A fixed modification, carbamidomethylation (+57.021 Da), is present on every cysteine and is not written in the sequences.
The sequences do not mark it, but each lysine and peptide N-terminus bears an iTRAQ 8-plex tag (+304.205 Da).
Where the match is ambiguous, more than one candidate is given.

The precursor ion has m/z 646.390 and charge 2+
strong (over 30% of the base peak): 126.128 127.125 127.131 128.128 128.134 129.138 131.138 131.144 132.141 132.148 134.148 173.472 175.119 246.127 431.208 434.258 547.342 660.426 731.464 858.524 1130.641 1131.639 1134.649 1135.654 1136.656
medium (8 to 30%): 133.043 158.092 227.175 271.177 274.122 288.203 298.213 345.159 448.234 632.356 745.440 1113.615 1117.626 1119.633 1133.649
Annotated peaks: y1 (175.12) | y2 (288.20) | y3 (448.23) | y5 (632.36) | y6 (745.44) | y7 (858.52) | b1 (434.26) | b2 (547.34) | b3 (660.43) | b4 (731.46) | y1-NH3 (158.09) | y2-NH3 (271.18) | y3-NH3 (431.21) | LLA internal (298.21) | AIC internal (345.16) | immonium C(cam) (133.04)
Proposed peptide: ELLAICLR
Estimated probability: 99%
PTMs: only the fixed ones
Theoretical neutral mass: 1290.7636 Da
Explained intensity: 28%
Order not fixed by the main ion series: none

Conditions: Sample from Saccharomyces cerevisiae. Digestion of the proteins employed trypsin. Method used for fragmentation: HCD.